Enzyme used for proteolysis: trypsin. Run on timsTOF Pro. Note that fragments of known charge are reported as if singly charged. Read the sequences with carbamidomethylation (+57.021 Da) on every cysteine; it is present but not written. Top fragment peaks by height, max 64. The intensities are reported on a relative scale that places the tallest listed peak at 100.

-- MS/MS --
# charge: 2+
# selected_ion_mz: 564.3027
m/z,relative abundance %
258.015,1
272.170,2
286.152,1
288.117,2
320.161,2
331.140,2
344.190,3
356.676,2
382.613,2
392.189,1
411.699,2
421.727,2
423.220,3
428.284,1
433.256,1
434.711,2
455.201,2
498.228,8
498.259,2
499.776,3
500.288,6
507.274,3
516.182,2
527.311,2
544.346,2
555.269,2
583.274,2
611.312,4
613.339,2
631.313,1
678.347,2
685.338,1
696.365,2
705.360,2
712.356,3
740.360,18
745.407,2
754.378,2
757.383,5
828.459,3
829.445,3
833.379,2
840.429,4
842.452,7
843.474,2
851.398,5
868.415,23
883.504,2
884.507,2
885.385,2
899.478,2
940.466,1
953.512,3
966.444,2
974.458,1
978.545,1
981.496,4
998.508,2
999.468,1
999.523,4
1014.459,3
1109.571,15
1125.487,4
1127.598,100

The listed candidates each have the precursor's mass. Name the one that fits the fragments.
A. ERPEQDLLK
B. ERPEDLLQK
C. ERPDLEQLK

C, ERPDLEQLK. How many b and y ions match? 8 for A, 7 for B and 11 for C.

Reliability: 0.99
Fragment assignments: 286.15 b2, 421.73 y7^2, 434.71 b7^2, 498.23 b4, 499.78 y8^2, 583.27 PDLEQ internal, 611.31 b5, 712.36 a6, 740.36 b6, 745.41 y6, 842.45 y7, 851.40 b7-17, 868.42 b7, 981.50 b8, 1127.60 parent